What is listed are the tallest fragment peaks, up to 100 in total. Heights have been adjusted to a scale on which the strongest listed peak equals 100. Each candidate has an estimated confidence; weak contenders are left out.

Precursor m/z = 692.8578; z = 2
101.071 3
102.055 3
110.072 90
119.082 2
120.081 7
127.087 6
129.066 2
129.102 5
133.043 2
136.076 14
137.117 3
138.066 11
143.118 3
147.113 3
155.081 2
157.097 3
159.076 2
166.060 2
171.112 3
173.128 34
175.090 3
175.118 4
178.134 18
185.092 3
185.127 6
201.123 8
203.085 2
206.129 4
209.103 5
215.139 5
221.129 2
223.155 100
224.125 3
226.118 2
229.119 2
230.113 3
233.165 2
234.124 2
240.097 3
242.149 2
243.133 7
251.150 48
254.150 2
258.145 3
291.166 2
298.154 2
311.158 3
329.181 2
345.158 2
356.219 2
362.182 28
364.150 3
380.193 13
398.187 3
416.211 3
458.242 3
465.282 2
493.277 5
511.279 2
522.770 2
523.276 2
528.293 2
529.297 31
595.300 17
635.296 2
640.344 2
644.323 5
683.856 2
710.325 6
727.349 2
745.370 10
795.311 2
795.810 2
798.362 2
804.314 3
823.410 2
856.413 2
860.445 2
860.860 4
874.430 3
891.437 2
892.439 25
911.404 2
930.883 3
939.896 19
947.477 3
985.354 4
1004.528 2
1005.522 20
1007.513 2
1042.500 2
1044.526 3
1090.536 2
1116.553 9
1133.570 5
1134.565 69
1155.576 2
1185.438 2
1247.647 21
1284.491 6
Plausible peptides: {"HLEIEKNAESSK": "99%"}
Elemental formula: C58H97N17O22
Monoisotopic mass: 1383.6994 Da
Precursor mass error: +1.2 ppm
Protein: CAP-Gly domain-containing linker protein 1 (CLIP1, P30622)
Protein's organism: Homo sapiens
Order not shown by the fragments: E5-K6, N7-S11
Explained peaks:
102.055: imm. E
110.072: imm. H
129.102: y1-H2O
147.113: y1
215.139: LE-CO internal
223.155: a2
243.133: LE internal
251.150: b2
258.145: EK internal
356.219: LEI internal
362.182: b3-H2O
380.193: b3
465.282: a4
493.277: b4
635.296: y6
683.856: precursor-H2O++
874.430: y8-H2O
892.439: y8
1005.522: y9
1116.553: y10-H2O
1134.565: y10
1247.647: y11

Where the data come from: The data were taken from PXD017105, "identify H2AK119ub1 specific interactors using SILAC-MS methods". The sample is from Homo sapiens. Experimental condition: strain: HEK293T; material: nuclear extract pull-down; extract: mononucleosome pull-down, in-gel digest; bait: H2AK119ub1 mononucleosome and unmodified H2A mononucleosome mixed. Cleavage enzyme: trypsin. Measured on Q Exactive (HCD).